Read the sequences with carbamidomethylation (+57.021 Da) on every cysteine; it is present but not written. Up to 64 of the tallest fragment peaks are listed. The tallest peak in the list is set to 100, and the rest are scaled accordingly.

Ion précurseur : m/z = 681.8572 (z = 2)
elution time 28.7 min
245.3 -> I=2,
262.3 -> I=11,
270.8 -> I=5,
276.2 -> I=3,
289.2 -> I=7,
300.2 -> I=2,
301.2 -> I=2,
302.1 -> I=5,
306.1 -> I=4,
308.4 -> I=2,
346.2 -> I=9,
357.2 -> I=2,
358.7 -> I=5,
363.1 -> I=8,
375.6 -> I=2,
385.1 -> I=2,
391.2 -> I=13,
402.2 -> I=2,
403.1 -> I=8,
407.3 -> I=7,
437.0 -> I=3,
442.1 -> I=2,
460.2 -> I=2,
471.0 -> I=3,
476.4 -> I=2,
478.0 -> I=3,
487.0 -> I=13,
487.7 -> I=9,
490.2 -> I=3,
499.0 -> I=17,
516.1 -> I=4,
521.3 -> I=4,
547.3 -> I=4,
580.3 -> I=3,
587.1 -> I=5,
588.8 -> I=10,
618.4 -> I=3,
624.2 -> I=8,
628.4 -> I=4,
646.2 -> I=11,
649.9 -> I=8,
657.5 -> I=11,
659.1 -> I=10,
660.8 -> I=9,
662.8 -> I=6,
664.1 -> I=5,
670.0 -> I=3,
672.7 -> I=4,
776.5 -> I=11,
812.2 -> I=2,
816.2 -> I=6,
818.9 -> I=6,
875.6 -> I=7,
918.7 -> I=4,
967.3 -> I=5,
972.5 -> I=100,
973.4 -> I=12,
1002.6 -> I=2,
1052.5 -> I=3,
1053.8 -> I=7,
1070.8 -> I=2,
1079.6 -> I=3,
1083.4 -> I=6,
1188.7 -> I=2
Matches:
1) DAGFPVTQATISR (0.99)
Error: +4.3 ppm | Explained intensity: 44% | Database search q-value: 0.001 | Protein match: Arginine repressor (argR, A0A1F2PIW1) | Taxon: Acetobacterium wieringae | Observed mass: 1361.700 Da | Order not shown by the fragments: D1-A2, G3-F4, T7-Q8, T10-I11
Ions assigned: y_2-NH3 245.3, y_2 262.3, b_4 391.2, y_4 476.4, y_9++ 487.0, y_5 547.3, y_11++ 588.8, y_6-H2O 657.5, y_7 776.5, y_8 875.6, y_9 972.5, y_9 M+1 973.4, b_12 1188.7

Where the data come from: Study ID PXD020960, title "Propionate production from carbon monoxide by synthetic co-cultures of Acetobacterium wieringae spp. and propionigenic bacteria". Species listed for the study: Acetobacterium wieringae and Anaerotignum neopropionicum DSM 3847. Sample details: strain: Acetobacterium wieringae strain JM + Anaerotignum neopropionicum DSM 3847; material: cell pellet; treatment: carbon monoxide with 20 mM acetate; medium: basal medium with 1 mM formate, 0.1 g/L yeast extract, 20 mM acetate, CO/N2/CO2 (50:30:20) headspace; time: day 15; extract: SDS lysate, in-gel trypsin digest; fraction: gel slice 4. The peptides come from proteins digested with trypsin. The peptide ions were fragmented by CID; the mass spectrometer was LTQ Orbitrap. MS2 resolution: low (0.5 m/z tolerance).